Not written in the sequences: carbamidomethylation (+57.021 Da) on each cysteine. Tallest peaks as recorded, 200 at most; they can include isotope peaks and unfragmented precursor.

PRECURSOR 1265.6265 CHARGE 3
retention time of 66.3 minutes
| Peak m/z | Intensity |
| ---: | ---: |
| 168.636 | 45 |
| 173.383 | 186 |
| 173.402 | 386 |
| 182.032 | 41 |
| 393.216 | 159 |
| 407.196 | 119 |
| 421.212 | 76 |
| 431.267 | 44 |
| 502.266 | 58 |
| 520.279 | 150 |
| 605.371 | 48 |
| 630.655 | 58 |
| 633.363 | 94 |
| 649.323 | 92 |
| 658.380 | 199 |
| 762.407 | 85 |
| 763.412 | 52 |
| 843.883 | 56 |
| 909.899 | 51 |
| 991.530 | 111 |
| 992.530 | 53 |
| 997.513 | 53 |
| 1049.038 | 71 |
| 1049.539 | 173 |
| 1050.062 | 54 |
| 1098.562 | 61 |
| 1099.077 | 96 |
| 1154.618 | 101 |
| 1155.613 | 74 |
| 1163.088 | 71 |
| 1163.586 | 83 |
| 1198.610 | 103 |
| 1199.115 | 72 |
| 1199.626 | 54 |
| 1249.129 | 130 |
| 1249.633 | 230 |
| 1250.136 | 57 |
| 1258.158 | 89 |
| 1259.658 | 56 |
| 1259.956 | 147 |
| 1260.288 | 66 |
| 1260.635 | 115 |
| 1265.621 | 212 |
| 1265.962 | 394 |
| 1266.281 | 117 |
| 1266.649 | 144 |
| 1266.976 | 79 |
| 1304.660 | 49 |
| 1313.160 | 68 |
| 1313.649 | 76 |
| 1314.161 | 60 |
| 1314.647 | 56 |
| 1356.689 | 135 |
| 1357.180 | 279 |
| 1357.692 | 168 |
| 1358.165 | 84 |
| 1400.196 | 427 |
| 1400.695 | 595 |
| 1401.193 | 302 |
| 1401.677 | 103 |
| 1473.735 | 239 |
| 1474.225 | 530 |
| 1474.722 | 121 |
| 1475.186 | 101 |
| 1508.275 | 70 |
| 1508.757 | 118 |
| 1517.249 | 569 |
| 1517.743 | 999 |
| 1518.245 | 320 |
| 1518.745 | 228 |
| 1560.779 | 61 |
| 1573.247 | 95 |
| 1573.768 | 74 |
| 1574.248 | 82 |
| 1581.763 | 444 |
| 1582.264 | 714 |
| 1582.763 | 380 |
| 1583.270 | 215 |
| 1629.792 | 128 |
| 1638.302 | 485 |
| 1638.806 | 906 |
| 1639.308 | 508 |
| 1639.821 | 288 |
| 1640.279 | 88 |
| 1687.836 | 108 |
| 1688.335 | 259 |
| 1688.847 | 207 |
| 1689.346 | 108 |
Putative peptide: LSGYVLESFSSQTAEVDALRN[Deamidated]GSLDYGYLPLSDVK 80%
Ions assigned: a(4) 393.216, internal-SGYV 407.196, b(4) 421.212, b(5)-H2O 502.266, b(5) 520.279, a(6) 605.371, b(6) 633.363, y(6) 658.380, b(7) 762.407, b(7)+i 763.412, y(18)(2+) 991.530, y(19)(2+) 1049.038, y(19)(2+)+i 1049.539, y(20)(2+) 1098.562, y(10) 1154.618, y(10)+i 1155.613, y(21)(2+) 1163.088, y(21)(2+)+i 1163.586, y(22)(2+) 1198.610, y(22)(2+)+i 1199.115, y(22)(2+)+2i 1199.626, y(23)(2+) 1249.129, y(23)(2+)+i 1249.633, y(23)(2+)+2i 1250.136, precursor-NH3(3+) 1259.956, precursor-NH3(3+)+i 1260.288, y(24)-NH3(2+) 1304.660, y(24)(2+) 1313.160, y(25)(2+) 1356.689, y(25)(2+)+i 1357.180, y(25)(2+)+2i 1357.692, y(26)(2+) 1400.196, y(26)(2+)+i 1400.695, y(26)(2+)+2i 1401.193, y(27)(2+) 1473.735, y(27)(2+)+i 1474.225, y(27)(2+)+2i 1474.722, y(14)-H2O 1508.757, y(28)(2+) 1517.249, y(28)(2+)+i 1517.743, y(28)(2+)+2i 1518.245, y(28)(2+)+3i 1518.745, y(29)-NH3(2+) 1573.247, y(29)(2+) 1581.763, y(29)(2+)+i 1582.264, y(29)(2+)+2i 1582.763, y(29)(2+)+3i 1583.270, y(30)-NH3(2+) 1629.792, y(30)(2+) 1638.302, y(30)(2+)+i 1638.806, y(30)(2+)+2i 1639.308, y(30)(2+)+3i 1639.821, y(31)(2+) 1687.836, y(31)(2+)+i 1688.335, y(31)(2+)+2i 1688.847, y(31)(2+)+3i 1689.346

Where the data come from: Sampled organism(s): Ferrimicrobium acidiphilum DSM 19497. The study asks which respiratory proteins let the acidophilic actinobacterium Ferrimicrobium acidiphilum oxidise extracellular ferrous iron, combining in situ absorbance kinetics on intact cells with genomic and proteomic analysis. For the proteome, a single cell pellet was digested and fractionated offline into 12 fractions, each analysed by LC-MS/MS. The sample: run type: fraction series; strain: DSM 19497; material: cells; fraction: basic reverse phase fraction 01. Digested with trypsin. Fragment spectra were generated by HCD and measured on Orbitrap Fusion.